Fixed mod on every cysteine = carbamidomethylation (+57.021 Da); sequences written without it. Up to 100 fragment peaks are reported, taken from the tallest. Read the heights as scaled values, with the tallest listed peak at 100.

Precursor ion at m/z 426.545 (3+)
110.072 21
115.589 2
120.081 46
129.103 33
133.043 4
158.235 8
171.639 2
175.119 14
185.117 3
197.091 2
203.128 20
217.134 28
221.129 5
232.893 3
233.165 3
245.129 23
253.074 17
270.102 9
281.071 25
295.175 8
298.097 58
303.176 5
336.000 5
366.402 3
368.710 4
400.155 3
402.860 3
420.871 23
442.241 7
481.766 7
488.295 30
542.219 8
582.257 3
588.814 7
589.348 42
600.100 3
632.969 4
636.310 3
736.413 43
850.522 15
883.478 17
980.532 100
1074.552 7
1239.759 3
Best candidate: CHPFFTGKQR, high, 99%
Formula: C57H84N18O14S | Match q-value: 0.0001 | Species: Escherichia coli | Observed mass: 1276.613 Da | Order taken from the database: C1-H2, G7-K8
Explained peaks: H immonium at 110.072, F immonium at 120.081, a1 at 133.043, y1 at 175.119, int(PF-CO) at 217.134, int(PF) at 245.129, a2 at 270.102, y5^2 at 295.175, b2 at 298.097, y2 at 303.176, y6^2 at 368.710, p-NH3^3 at 420.871, y7^2 at 442.241, y8-H2O^2 at 481.766, y4 at 488.295, b4 at 542.219, y5 at 589.348, y6 at 736.413, y7 at 883.478, y8 at 980.532

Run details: Taxon: Escherichia coli. Experimental condition: strain: chi1488 (minicell-producing); material: minicells (cell poles); extract: anti-GFP pull-down of MS2-GFP-bound RNA, on-bead tryptic digest. Digestion protease: trypsin. Mass spectrometer used: Q Exactive Plus. Multiply charged fragments may be listed at their singly charged m/z, since the data were charge-deconvoluted.